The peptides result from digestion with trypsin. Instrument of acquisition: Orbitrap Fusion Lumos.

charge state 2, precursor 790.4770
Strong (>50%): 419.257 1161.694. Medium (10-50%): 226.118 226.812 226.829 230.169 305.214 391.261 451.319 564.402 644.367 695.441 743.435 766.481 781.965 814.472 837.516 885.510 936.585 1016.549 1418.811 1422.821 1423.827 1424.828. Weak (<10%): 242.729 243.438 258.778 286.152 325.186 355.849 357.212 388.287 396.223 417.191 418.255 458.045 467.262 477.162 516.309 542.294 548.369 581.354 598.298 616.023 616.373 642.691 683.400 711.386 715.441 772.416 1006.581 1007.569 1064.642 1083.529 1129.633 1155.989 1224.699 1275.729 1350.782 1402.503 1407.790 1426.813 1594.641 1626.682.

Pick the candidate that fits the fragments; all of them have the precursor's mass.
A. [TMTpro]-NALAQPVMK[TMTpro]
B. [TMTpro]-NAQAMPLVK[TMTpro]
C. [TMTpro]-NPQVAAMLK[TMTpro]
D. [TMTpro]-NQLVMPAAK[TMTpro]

The answer is C, [TMTpro]-NPQVAAMLK[TMTpro].

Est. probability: 99%
Fragment ions: PQ internal 226.118; cleaved tag 305.214; PQV internal 325.186; a1+ 391.261; PQVA internal 396.223; b1+ 419.257; y1+ 451.319; PQVAA internal 467.262; b2+ 516.309; y2+ 564.402; y8++ 581.354; PQVAAM internal 598.298; a3+ 616.373; b3+ 644.367; y3+ 695.441; a4+ 715.441; b4+ 743.435; y4+ 766.481; parent-NH3++ 781.965; b5+ 814.472; y5+ 837.516; b6+ 885.510; y6+ 936.585; b7+ 1016.549; y7+ 1064.642; b8+ 1129.633; y8+ 1161.694